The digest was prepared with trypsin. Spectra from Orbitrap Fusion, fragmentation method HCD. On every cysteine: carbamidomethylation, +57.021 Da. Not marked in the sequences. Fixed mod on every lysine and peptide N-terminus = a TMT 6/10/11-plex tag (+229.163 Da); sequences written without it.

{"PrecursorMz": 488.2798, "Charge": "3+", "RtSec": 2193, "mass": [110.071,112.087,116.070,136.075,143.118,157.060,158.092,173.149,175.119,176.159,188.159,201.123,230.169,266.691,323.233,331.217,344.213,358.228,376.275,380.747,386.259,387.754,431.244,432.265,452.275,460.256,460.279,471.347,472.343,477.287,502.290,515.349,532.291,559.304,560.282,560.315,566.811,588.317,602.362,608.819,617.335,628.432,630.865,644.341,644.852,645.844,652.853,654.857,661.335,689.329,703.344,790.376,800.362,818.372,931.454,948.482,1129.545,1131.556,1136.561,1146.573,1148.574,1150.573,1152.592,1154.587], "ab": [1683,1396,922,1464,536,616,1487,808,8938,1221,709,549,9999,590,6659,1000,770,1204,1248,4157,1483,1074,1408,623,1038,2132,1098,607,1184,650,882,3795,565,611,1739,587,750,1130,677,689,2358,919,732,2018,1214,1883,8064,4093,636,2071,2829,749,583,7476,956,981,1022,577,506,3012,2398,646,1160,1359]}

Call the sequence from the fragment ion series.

With a charge of 3+, the precursor at m/z 488.2798 amounts to 1461.818 Da as a neutral molecule.

b ladder from the N-terminus, baseline proton = 1.007:
b1 344.213: +343.206 = N with the terminal +229.16
b2 431.244: +87.031 = S
b3 560.282: +129.038 = E
b4 689.329: +129.047 = E
b5 818.372: +129.043 = E
b6 931.454: +113.082 = L/I
Last b ion to whole peptide (MH+, less water): 513.36 = possibly K(+229.16) + R

The steps fix NSEEEL[513.36], where a mass stands for residues that they leave open. Any L could be I.

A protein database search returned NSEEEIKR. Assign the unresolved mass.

K(+229.16)R accounts for the 513.36 gap (calc. 513.359).
The peptide's calculated mass is 1461.819 Da.

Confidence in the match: 99%
Ions assigned:
- 175.12: y1
- 266.69: y2++
- 323.23: y3++
- 387.75: y4++
- 452.28: y5++
- 560.32: y7++
- 344.21: b1
- 431.24: b2
- 560.28: b3
- 689.33: b4
- 818.37: b5
- 931.45: b6
- 158.09: y1-NH3
- 515.35: y2-NH3
- 628.43: y3-NH3
- 800.36: b5-H2O
- 532.29: a3
- 661.34: a4
- 790.38: a5
- 112.09: R-NH3 immonium
- 230.17: whole tag